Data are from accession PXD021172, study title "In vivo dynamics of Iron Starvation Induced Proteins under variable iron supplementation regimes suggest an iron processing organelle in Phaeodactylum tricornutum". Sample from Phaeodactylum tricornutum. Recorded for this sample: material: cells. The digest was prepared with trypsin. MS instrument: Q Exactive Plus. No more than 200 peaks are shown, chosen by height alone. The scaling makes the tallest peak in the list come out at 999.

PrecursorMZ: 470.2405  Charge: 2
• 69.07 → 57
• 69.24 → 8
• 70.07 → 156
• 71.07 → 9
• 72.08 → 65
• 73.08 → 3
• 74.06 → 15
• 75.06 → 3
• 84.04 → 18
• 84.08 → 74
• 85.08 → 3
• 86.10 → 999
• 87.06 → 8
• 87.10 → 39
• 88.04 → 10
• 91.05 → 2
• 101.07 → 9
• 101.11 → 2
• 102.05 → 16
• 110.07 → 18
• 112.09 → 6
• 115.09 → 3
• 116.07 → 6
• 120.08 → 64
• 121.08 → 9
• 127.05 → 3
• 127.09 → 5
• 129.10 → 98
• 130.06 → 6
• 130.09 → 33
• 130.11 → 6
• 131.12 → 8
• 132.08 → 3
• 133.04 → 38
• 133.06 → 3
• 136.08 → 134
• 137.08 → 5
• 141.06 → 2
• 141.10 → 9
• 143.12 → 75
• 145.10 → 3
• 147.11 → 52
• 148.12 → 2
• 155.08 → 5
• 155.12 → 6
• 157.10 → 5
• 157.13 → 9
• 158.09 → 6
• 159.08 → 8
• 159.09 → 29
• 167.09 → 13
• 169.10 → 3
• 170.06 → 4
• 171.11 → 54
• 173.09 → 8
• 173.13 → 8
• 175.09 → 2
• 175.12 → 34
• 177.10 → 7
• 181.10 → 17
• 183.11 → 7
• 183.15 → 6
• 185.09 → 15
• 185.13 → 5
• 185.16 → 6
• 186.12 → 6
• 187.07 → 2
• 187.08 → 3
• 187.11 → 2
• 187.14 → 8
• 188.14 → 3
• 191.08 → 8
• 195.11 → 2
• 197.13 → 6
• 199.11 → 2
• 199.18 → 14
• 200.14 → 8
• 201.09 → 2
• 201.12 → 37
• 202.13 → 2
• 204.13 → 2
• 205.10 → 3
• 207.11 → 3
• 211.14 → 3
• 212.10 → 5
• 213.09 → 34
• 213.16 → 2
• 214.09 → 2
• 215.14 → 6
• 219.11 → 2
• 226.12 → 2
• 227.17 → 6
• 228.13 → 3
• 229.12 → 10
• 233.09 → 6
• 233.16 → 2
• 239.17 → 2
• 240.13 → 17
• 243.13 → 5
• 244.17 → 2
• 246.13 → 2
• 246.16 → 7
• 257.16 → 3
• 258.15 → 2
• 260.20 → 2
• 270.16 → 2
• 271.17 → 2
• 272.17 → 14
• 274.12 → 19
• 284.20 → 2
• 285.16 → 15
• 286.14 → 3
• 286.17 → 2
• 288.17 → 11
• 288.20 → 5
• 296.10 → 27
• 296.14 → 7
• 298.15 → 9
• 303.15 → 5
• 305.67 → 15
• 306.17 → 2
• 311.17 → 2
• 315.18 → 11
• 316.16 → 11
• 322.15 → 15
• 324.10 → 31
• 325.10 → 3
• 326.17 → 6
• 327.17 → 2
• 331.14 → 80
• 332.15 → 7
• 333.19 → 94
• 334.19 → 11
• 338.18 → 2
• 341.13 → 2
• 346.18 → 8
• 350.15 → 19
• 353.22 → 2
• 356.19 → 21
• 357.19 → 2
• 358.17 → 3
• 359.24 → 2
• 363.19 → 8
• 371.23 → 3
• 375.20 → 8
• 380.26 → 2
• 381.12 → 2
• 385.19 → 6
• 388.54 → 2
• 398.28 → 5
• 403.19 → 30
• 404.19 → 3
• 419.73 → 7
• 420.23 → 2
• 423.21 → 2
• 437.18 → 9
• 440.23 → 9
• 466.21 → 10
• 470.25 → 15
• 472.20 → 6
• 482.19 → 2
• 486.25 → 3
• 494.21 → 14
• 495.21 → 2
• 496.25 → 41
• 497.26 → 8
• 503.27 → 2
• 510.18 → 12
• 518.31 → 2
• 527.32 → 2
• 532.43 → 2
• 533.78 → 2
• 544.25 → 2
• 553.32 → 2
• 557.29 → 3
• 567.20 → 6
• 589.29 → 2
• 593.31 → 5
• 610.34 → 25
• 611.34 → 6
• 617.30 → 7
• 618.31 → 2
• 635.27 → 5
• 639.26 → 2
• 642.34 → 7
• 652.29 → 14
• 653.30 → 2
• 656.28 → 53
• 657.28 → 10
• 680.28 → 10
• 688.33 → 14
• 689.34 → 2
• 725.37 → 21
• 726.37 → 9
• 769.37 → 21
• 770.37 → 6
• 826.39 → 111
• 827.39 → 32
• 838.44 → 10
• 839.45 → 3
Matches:
1) IGLC[Carbamidomethyl]YWK 0.99
PTMs: carbamidomethylation on C4; Precursor error: -2.1 ppm; Bonds covered: 6 of 6; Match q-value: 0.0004
Peaks accounted for: immonium K-NH3 = 84.08 | immonium K-NH3 isotope = 85.08 | immonium L/I = 86.10 | immonium L/I isotope = 87.10 | immonium K = 101.11 | y1-H2O = 129.10 | y1-NH3 = 130.09 | y1-H2O isotope = 130.11 | immonium C(cam) = 133.04 | immonium Y = 136.08 | immonium Y isotope = 137.08 | a2 = 143.12 | y1 = 147.11 | y1 isotope = 148.12 | immonium W = 159.09 | b2 = 171.11 | internal LC[Carbamidomethyl]-CO = 246.13 | internal LC[Carbamidomethyl] = 274.12 | b3 = 284.20 | internal C[Carbamidomethyl]Y-CO = 296.10 | y2-H2O = 315.18 | y2-NH3 = 316.16 | internal YW-CO = 322.15 | internal C[Carbamidomethyl]Y = 324.10 | internal C[Carbamidomethyl]Y isotope = 325.10 | internal GLC[Carbamidomethyl] = 331.14 | internal GLC[Carbamidomethyl] isotope = 332.15 | y2 = 333.19 | y2 isotope = 334.19 | internal YW = 350.15 | y5++ = 385.19 | internal LC[Carbamidomethyl]Y = 437.18 | internal GLC[Carbamidomethyl]Y = 494.21 | internal GLC[Carbamidomethyl]Y isotope = 495.21 | y3 = 496.25 | y3 isotope = 497.26 | internal C[Carbamidomethyl]YW = 510.18 | y4-NH3 = 639.26 | y4 = 656.28 | y4 isotope = 657.28 | y5 = 769.37 | y5 isotope = 770.37 | y6 = 826.39 | y6 isotope = 827.39